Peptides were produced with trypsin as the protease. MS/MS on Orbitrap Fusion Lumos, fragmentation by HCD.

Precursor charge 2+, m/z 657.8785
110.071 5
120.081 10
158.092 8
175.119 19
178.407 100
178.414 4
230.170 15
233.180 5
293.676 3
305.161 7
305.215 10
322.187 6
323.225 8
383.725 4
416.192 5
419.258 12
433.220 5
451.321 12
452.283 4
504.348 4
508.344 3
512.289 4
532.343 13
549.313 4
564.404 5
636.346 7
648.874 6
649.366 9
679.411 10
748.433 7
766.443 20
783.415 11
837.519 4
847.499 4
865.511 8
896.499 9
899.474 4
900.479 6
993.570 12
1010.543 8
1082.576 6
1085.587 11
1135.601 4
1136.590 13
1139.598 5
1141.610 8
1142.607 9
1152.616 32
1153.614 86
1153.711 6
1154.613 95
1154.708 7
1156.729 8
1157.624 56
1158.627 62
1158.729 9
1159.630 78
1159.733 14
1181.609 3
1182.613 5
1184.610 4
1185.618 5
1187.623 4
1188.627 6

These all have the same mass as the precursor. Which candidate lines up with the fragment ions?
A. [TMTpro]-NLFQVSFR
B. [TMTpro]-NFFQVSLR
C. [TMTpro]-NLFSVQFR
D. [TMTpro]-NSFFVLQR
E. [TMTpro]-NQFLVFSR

C fits best. Ion matches (b and y): 9 for A, 3 for B, 12 for C, 3 for D and 3 for E.

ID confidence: confident
Peaks accounted for:
766.44 → b4
175.12 → y1
532.34 → b2
993.57 → b6
419.26 → b1
783.42 → y6
679.41 → b3
120.08 → imm(F)
305.22 → tag ion
896.50 → y7
649.37 → precursor-NH3(2+)
158.09 → y1-NH3
865.51 → b5
636.35 → y5
305.16 → y2-NH3
748.43 → b4-H2O
648.87 → precursor-H2O(2+)
322.19 → y2
433.22 → y3-NH3
504.35 → a2
837.52 → a5
549.31 → y4
847.50 → b5-H2O